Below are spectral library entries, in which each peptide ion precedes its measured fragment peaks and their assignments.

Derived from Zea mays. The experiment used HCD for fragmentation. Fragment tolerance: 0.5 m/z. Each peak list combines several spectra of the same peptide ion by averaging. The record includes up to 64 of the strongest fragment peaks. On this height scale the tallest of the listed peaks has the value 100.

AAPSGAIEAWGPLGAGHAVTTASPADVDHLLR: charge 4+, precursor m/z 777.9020
1. {157.1, 15.7} [y1-H2O]
2. {159.1, 26.9} [W immonium]
3. {175.1, 16.1} [y1]
4. {185.2, 29.7}
5. {213.2, 33.3}
6. {242.2, 20.3}
7. {284.2, 52.0}
8. {285.2, 26.0}
9. {313.2, 40.3}
10. {314.2, 19.2}
11. {355.3, 25.8}
12. {383.3, 38.1} [y3-H2O]
13. {384.3, 19.5}
14. {398.3, 19.2}
15. {426.3, 23.6}
16. {443.3, 15.3}
17. {455.3, 16.1} [b6]
18. {482.4, 16.9}
19. {483.4, 16.0}
20. {518.4, 45.8} [y9 2+]
21. {519.0, 27.9}
22. {538.4, 43.1} [y4]
23. {539.4, 16.7} [y4 isotope]
24. {545.4, 45.1}
25. {546.4, 36.5}
26. {555.4, 27.0}
27. {562.4, 16.0}
28. {626.5, 18.4}
29. {641.5, 16.5}
30. {653.5, 22.8} [y5]
31. {659.4, 25.0}
32. {660.5, 21.8}
33. {664.6, 67.7}
34. {707.1, 32.2}
35. {719.3, 22.5} [y22 3+]
36. {742.7, 26.7}
37. {752.6, 20.5} [y6]
38. {771.7, 44.6}
39. {781.5, 15.8} [y23 3+]
40. {845.5, 39.6}
41. {846.5, 58.5}
42. {847.5, 22.0}
43. {864.5, 46.8}
44. {865.2, 29.9}
45. {867.6, 25.2} [y7]
46. {938.6, 20.2} [y8]
47. {944.6, 49.9} [y19 2+]
48. {945.6, 100.0}
49. {946.6, 41.5}
50. {1035.6, 66.3} [y9]
51. {1036.6, 37.6} [y9 isotope]
52. {1043.6, 16.0}
53. {1044.6, 30.4}
54. {1045.7, 24.9}
55. {1049.9, 30.0} [y21 2+]
56. {1078.3, 55.2} [y22 2+]
57. {1079.2, 21.9}
58. {1115.7, 22.3}
59. {1122.7, 22.1} [y10]
60. {1123.7, 16.1} [y10 isotope]
61. {1171.5, 24.5} [y23 2+]
62. {1207.0, 14.6} [y24 2+]
63. {1230.7, 20.4}
64. {1327.7, 39.6} [y26 2+]
ID confidence: firm

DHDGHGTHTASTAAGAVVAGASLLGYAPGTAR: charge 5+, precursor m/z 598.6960
1. {136.1, 16.3} [Y immonium]
2. {155.2, 5.4}
3. {171.2, 4.6}
4. {175.2, 6.9} [y1]
5. {183.2, 19.1}
6. {201.2, 4.0}
7. {211.3, 11.3}
8. {243.2, 3.7}
9. {251.4, 12.0} [y5 2+]
10. {253.2, 3.9} [b2]
11. {311.3, 3.6}
12. {404.4, 7.3} [y4]
13. {473.3, 5.2}
14. {484.5, 6.1}
15. {494.1, 23.1}
16. {497.2, 4.7}
17. {501.4, 42.9} [y5]
18. {502.4, 12.6} [y5 isotope]
19. {506.5, 3.8}
20. {515.5, 5.4} [b10 2+]
21. {529.8, 4.6}
22. {542.5, 100.0}
23. {562.7, 4.4}
24. {572.5, 12.1} [y6]
25. {573.5, 6.2}
26. {581.4, 3.6}
27. {586.5, 3.5}
28. {587.4, 3.5}
29. {590.3, 5.1}
30. {591.5, 10.0}
31. {609.5, 6.2} [b12 2+]
32. {635.8, 8.9}
33. {636.5, 7.1}
34. {645.0, 13.1} [b13 2+]
35. {662.5, 4.9}
36. {680.7, 13.4} [b14 2+]
37. {700.0, 11.8}
38. {701.1, 4.5}
39. {709.1, 48.9} [b15 2+]
40. {710.0, 11.8}
41. {712.4, 5.1}
42. {719.6, 15.1}
43. {720.5, 4.6}
44. {730.7, 7.0}
45. {735.6, 15.7} [y7 or b16-H2O 2+]
46. {736.5, 5.7}
47. {744.6, 55.1} [b16 2+]
48. {745.5, 13.7}
49. {792.5, 31.2} [y8]
50. {793.7, 26.6}
51. {794.6, 22.0}
52. {830.5, 4.9}
53. {832.6, 4.2}
54. {843.6, 9.0} [b18 2+]
55. {889.6, 10.1}
56. {895.5, 3.7}
57. {905.6, 11.5} [y9]
58. {906.6, 6.8} [y9 isotope]
59. {907.7, 4.3}
60. {956.5, 4.0}
61. {969.5, 4.9}
62. {977.8, 3.6}
63. {986.7, 91.7} [b22 2+]
64. {987.6, 31.4}
ID confidence: firm

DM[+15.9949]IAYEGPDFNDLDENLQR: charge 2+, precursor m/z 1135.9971
1. {419.2, 14.9} [a4]
2. {447.1, 100.0} [b4]
3. {448.2, 21.4} [b4 isotope]
4. {497.1, 20.1}
5. {558.2, 10.7}
6. {659.3, 68.1} [y5]
7. {774.3, 42.6} [y6]
8. {775.4, 16.0} [y6 isotope]
9. {887.4, 50.4} [y7]
10. {974.6, 15.1}
11. {1002.5, 28.7} [y8]
12. {1111.6, 20.6}
13. {1127.6, 27.4}
14. {1263.6, 35.3} [y10]
15. {1264.6, 23.6} [y10 isotope]
16. {1345.6, 14.2}
17. {1475.6, 56.8} [y12]
18. {1476.7, 32.7} [y12 isotope]
19. {1532.7, 89.2} [y13]
20. {1533.7, 56.2} [y13 isotope]
21. {1661.7, 28.5} [y14]
ID confidence: firm